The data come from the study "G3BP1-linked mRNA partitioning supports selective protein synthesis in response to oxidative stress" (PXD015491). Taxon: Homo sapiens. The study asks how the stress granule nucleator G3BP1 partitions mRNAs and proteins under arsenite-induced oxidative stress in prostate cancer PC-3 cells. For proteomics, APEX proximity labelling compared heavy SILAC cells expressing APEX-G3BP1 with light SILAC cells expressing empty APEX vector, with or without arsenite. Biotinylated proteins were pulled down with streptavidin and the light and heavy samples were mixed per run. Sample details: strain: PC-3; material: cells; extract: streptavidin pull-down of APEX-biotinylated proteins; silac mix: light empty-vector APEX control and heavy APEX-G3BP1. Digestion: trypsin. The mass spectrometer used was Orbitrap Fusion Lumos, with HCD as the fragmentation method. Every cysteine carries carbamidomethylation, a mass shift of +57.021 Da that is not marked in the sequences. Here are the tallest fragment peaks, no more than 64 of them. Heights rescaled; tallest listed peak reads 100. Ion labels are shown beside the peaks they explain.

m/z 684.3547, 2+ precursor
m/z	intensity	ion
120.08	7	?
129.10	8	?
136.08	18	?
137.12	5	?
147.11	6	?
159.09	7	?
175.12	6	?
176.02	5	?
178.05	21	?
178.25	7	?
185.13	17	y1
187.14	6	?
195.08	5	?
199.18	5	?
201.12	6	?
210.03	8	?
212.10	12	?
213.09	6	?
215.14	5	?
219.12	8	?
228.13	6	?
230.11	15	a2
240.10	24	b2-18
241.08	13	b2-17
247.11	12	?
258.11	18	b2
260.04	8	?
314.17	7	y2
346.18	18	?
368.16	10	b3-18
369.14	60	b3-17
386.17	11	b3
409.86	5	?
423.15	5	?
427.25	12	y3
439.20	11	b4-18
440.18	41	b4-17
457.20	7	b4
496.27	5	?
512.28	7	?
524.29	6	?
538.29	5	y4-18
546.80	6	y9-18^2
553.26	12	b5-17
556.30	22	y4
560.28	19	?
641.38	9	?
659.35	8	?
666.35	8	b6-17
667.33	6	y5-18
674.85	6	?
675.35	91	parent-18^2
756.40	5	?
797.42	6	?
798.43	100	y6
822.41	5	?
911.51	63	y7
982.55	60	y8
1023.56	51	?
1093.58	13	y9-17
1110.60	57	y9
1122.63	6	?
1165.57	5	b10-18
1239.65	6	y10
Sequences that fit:
1. QEQALLEEIER(+10) (99%)
PTMs: a heavy SILAC label on R11; Monoisotopic mass: 1366.6968 Da; Precursor error: -1.4 ppm; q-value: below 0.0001; Protein: Plectin (PLEC, Q15149); Residues: 1387-1397; Precursor neutral mass: 1366.695 Da